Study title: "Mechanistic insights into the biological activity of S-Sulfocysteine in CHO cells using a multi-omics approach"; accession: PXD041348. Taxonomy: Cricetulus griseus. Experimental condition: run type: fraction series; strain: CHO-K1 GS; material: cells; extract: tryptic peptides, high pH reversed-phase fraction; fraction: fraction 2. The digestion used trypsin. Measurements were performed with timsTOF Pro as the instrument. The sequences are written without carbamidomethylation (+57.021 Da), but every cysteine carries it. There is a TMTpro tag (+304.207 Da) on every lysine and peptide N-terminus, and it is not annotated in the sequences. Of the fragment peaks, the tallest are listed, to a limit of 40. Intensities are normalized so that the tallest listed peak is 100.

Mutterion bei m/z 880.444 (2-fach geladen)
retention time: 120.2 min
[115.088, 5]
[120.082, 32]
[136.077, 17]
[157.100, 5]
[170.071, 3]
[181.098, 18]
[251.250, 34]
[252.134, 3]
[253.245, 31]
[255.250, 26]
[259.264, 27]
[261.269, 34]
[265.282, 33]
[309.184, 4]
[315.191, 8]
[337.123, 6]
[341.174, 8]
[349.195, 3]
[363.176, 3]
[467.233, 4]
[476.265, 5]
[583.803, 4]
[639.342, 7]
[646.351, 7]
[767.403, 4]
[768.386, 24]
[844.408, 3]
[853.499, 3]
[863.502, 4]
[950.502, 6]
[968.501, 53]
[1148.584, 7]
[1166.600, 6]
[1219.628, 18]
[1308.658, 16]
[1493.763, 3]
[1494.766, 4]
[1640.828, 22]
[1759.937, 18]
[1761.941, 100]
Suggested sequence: NGYELSPTAAANFT [99%]
Modified residues: only the fixed ones
Elemental formula: C72[13C]7H119N17[15N]2O26
Theoretical neutral mass: 1758.8749 Da
Matched intensity: 31%
Protein match: Proteasome subunit beta (Psmb2, G3H9V0)
Organism: Cricetulus griseus
Measured neutral mass: 1758.873 Da
Stretches of unproven order: N1-Y3, L5-S6, P7-T8, A9-N12
Fragment matches: 968.501 is b6, 120.082 is imm F, 768.386 is b4, 1640.828 is b13, 1219.628 is b9-H2O, 136.077 is imm Y, 639.342 is b3, 1148.584 is b8-H2O, 1166.600 is b8, 1494.766 is b12 isotope, 1493.763 is b12